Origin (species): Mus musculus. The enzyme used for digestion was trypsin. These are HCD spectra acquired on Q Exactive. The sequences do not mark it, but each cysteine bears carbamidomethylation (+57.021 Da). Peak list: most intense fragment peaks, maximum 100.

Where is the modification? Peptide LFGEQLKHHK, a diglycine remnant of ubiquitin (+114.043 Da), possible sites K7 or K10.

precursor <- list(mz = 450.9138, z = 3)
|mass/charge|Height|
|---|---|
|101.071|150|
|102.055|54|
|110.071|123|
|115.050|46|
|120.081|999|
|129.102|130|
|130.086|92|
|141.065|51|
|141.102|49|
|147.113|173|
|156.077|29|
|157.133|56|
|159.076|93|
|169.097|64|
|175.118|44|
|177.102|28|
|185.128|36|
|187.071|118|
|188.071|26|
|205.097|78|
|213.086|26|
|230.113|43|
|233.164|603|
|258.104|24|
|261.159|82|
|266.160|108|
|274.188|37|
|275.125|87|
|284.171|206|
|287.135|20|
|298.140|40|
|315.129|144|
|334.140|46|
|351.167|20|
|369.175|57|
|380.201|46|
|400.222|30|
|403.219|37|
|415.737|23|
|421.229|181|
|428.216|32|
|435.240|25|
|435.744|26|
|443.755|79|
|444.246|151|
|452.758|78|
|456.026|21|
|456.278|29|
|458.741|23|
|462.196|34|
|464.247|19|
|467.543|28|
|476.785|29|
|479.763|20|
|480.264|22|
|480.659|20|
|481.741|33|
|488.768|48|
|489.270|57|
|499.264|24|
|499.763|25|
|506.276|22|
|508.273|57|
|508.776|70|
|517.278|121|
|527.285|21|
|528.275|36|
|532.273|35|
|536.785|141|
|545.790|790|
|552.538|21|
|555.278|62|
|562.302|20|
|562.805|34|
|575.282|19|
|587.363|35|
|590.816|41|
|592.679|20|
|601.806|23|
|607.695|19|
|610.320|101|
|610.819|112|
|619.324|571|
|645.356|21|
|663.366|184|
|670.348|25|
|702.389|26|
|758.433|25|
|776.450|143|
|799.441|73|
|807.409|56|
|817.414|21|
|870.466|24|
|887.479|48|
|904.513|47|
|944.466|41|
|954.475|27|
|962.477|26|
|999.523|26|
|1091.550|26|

The modified residue is K7: LFGEQLK[+114.0429]HHK. Ion(s) y1 at 147.113, y2 at 284.171 and y3 at 421.229: match for K7, no match for K10.

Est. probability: 99%
Peak labels: 120.081 = imm F | 545.790 = y8(2+) | 233.164 = a2 | 619.324 = y9(2+) | 284.171 = y2 | 663.366 = y4 | 421.229 = y3 | 147.113 = y1 | 444.246 = y6-17(2+) | 101.071 = imm Q | 315.129 = internal GEQ | 776.450 = y5 | 536.785 = y8-18(2+) | 129.102 = y1-18 | 110.071 = imm H | 517.278 = y7(2+) | 187.071 = internal GE | 610.819 = y9-18(2+) M+1 | 266.160 = y2-18 | 610.320 = y9-18(2+) | 159.076 = internal GE-28 | 130.086 = y1-17 | 275.125 = internal HH | 261.159 = b2 | 205.097 = internal FG | 452.758 = y6(2+) | 508.776 = y7-18(2+) M+1 | 508.273 = y7-18(2+) | 102.055 = imm E | 887.479 = y6-17 | 904.513 = y6 | 334.140 = internal FGE | 380.201 = internal K[+114.0429]H | 403.219 = y3-18 | 462.196 = internal FGEQ | 428.216 = internal GEQL | 177.102 = internal FG-28 | 670.348 = b6-18 | 645.356 = y4-18 | 575.282 = b5